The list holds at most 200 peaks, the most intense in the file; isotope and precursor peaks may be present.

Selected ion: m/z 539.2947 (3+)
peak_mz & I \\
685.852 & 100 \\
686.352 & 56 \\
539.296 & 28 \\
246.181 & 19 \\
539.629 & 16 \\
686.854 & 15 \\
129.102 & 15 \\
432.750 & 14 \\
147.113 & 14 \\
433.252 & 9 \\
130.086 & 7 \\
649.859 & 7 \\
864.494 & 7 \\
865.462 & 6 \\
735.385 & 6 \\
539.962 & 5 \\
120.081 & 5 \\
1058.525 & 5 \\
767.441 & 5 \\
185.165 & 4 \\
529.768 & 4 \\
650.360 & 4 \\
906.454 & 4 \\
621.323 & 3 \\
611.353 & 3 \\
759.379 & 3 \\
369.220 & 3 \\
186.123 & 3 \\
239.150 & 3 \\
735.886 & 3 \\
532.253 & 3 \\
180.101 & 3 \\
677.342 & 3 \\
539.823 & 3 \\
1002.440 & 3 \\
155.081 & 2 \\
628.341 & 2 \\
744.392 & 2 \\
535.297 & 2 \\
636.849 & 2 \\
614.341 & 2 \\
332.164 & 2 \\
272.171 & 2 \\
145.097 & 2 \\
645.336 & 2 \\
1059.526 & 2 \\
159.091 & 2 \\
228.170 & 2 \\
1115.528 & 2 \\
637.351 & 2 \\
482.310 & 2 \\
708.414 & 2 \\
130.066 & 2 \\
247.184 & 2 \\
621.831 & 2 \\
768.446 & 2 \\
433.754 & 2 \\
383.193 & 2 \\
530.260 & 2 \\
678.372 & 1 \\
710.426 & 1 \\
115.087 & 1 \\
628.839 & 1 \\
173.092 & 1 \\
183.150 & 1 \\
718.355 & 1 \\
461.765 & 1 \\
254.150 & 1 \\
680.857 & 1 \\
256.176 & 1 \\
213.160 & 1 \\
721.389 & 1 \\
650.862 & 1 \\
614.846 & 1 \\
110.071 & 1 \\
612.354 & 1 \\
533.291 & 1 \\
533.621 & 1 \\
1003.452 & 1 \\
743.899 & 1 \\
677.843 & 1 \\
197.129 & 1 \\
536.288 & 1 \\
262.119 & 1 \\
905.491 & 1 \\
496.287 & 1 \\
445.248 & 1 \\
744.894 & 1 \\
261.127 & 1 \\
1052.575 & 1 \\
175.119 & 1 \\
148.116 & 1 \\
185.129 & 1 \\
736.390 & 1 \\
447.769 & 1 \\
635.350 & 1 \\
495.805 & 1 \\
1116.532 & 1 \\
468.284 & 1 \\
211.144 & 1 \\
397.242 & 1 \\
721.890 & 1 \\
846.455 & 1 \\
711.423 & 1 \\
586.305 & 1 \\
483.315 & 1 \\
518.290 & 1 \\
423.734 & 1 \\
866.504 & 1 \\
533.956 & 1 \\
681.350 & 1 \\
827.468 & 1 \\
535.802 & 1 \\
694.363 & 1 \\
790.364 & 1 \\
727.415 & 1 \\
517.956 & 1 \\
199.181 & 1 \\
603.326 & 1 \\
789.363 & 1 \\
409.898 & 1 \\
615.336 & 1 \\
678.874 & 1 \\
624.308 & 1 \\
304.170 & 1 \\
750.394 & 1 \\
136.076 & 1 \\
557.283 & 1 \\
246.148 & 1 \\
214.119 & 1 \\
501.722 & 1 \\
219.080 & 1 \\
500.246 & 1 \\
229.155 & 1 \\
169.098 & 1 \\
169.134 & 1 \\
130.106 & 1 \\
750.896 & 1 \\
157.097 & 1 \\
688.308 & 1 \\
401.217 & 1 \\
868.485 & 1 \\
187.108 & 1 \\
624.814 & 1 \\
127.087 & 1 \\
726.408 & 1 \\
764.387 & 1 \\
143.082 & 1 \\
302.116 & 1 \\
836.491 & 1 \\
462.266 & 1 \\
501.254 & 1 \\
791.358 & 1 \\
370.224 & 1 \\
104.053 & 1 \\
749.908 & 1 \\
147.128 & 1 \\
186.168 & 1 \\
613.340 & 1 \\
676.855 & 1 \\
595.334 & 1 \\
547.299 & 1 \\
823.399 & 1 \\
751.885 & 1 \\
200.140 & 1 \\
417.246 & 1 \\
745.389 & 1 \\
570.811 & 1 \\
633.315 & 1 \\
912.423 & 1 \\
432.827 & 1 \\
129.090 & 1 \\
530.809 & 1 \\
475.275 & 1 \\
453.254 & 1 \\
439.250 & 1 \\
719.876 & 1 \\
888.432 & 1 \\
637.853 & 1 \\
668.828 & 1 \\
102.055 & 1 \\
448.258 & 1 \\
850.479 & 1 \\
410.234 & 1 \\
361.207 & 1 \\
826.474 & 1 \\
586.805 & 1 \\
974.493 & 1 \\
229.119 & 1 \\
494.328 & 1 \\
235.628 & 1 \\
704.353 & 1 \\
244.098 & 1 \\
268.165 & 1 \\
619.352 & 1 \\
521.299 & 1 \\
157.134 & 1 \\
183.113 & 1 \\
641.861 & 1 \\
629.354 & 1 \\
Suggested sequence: VRLPNGREFWDVK
Certainty: 90%
Close rivals: none
Mods: none; Elemental formula: C74H114N22O19; Theoretical neutral mass: 1614.8631 Da; Precursor mass error: -0.5 ppm; Intensity explained: 60%; Cleavages seen: 8 of 12
Fragment assignments:
147.113  y1 +K
246.181  y2 +V
361.207  y3 +D
823.399  y6 +EFW
624.308  y10²⁺
680.857  y11²⁺ +L
256.176  b2 +VR
397.242  b7²⁺
461.765  b8²⁺ +E
535.297  b9²⁺ +F
628.341  b10²⁺ +W
685.852  b11²⁺ +D
735.385  b12²⁺ +V
129.102  y1-H2O
130.086  y1-NH3
228.170  y2-H2O
229.155  y2-NH3
530.260  y4-NH3
750.394  y12-NH3²⁺
239.150  b2-NH3
120.081  b2-NH3²⁺
905.491  b8-NH3
453.254  b8-NH3²⁺
533.291  p-H2O³⁺
539.296  p³⁺
183.150  internal-LP-CO
211.144  internal-LP
302.116  internal-WD
102.055  immonium E
159.091  immonium W
130.106  y1-H2O isotope
148.116  y1 isotope
247.184  y2 isotope
462.266  b8²⁺ isotope
533.621  p-H2O³⁺ isotope
533.956  p-H2O³⁺ 2nd isotope
535.802  b9²⁺ isotope
539.629  p³⁺ isotope
539.962  p³⁺ 2nd isotope
624.814  y10²⁺ isotope
628.839  b10²⁺ isotope
686.352  b11²⁺ isotope
686.854  b11²⁺ 2nd isotope
735.886  b12²⁺ isotope
736.390  b12²⁺ 2nd isotope
750.896  y12-NH3²⁺ isotope
Probable co-eluting peptide: TAFNIMEPR (2+), giving b2 173.092, y1 175.119, y2 272.171, y3 401.217, y4 532.253, y5 645.336, y6 759.379, y7 906.454

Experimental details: The biological material was derived from Akkermansia muciniphila ATCC BAA-835. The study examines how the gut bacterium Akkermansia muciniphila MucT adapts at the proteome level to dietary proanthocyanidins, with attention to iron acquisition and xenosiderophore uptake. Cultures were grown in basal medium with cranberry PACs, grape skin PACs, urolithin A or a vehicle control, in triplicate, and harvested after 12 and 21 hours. Cleavage enzyme: trypsin. Fragment spectra were generated by HCD and measured on Orbitrap Exploris 480.